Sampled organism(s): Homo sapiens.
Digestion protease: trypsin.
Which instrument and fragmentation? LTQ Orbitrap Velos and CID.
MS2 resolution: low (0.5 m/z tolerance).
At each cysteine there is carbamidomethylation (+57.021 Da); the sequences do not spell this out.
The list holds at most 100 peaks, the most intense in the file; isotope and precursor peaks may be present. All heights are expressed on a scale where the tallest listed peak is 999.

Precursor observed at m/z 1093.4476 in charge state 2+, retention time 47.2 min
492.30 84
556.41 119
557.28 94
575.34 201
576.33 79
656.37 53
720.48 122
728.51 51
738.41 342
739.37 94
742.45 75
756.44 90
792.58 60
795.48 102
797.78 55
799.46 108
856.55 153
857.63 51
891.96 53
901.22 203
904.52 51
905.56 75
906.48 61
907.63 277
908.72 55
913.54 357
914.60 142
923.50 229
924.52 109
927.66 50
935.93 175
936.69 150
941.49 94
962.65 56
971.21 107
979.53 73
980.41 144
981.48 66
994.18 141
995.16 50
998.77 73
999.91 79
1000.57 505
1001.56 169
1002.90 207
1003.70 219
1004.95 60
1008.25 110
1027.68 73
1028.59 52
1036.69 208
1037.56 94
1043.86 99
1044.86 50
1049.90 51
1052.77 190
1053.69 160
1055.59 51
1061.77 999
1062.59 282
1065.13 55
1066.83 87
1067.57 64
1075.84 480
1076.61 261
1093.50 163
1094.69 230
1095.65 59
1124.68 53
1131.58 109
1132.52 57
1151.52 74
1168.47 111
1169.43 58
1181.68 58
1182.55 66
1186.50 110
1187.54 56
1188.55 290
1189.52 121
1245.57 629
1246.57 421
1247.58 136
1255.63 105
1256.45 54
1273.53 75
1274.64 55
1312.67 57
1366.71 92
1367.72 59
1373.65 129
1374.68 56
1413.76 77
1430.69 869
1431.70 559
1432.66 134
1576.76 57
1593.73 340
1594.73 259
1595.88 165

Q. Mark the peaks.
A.
556.41	y4
575.34	b8-H2O
576.33	b8-H2O iso1
728.51	a9
738.41	b9-H2O
739.37	b9-H2O iso1
742.45	y5
756.44	b9
799.46	y6
856.55	y7
857.63	y7 iso1
907.63	y17^2
913.54	y8
914.60	y8 iso1
923.50	b11-H2O
924.52	b11-H2O iso1
935.93	y18^2
941.49	b11
979.53	y19^2
980.41	b12-H2O
1000.57	y9
1001.56	y9 iso1
1008.25	y20^2
1036.69	y21^2
1055.59	b13
1065.13	y22^2
1131.58	y10
1132.52	y10 iso1
1168.47	b14-H2O
1186.50	b14
1187.54	b14 iso1
1188.55	y11
1189.52	y11 iso1
1245.57	y12
1246.57	y12 iso1
1255.63	b15-H2O
1273.53	b15
1274.64	b15 iso1
1312.67	b16-H2O
1373.65	y13
1374.68	y13 iso1
1430.69	y14
1431.70	y14 iso1
1576.76	y15-NH3
1593.73	y15
1594.73	y15 iso1

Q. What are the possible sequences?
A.
- GGGGSGGYYGQGGMSGGGWR(me)GM(ox)Y: confident

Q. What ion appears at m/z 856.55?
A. m/z: 856.55 | Ion: y7 | Description: the last 7 residues (GGWRGMY), charge 1+